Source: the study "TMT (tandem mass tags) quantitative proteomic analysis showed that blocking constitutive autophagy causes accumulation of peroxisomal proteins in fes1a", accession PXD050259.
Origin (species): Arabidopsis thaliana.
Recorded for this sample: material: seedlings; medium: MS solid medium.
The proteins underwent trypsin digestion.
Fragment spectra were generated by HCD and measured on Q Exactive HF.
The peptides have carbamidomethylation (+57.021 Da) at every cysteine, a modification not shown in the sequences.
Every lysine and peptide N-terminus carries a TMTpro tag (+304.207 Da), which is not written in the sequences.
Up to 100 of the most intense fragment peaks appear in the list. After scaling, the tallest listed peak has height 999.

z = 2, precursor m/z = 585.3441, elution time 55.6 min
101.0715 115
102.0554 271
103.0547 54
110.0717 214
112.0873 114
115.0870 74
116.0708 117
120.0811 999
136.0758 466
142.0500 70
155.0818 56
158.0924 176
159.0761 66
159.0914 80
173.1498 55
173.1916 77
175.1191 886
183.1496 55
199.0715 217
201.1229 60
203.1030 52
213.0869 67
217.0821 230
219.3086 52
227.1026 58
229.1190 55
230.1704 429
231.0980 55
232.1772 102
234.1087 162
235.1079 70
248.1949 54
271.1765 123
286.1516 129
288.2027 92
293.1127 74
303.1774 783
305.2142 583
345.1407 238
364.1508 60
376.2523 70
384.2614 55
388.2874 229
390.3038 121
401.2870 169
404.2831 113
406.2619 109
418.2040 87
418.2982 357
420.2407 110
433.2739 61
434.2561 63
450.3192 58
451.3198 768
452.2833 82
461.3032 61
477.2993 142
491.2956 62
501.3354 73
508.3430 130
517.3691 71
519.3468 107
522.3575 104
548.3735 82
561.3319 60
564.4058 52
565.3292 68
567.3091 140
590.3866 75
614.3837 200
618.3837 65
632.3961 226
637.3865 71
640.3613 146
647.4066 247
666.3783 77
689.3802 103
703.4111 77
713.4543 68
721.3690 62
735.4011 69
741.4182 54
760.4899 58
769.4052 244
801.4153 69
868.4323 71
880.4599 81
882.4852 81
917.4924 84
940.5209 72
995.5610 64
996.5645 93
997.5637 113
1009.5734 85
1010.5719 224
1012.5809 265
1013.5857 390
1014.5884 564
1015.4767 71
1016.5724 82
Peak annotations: y1 +R (175.1191) | y2 +I (288.2027) | y3 +L (401.2870) | b1 +T (406.2619) | b2 +A (477.2993) | b3 +Y (640.3613) | b4 +E (769.4052) | b5 +L (882.4852) | y1-17 (158.0924) | y2-17 (271.1765) | y3-17 (384.2614) | imm(E) (102.0554) | imm(R-17) (112.0873) | imm(Y) (136.0758) | tag ion (305.2142)
Plausible peptides:
1) TAYELIR | probable
2) TAYELLR | outside chance
PTMs: only the fixed ones
Formula: C47[13C]7H89N11[15N]2O15
Calculated monoisotopic mass: 1168.6777 Da
Precursor error: -3.4 ppm
Intensity explained: 24%
Backbone bonds with an ion: 6 of 6
Precursor neutral mass: 1168.674 Da
Probably mixed in: LTAGLTEEDAK (3+), giving y1 (451.3198) | b2 (519.3468) | y2 (522.3575) | b3 (590.3866) | y3 (637.3865) | b4 (647.4066) | b5 (760.4899)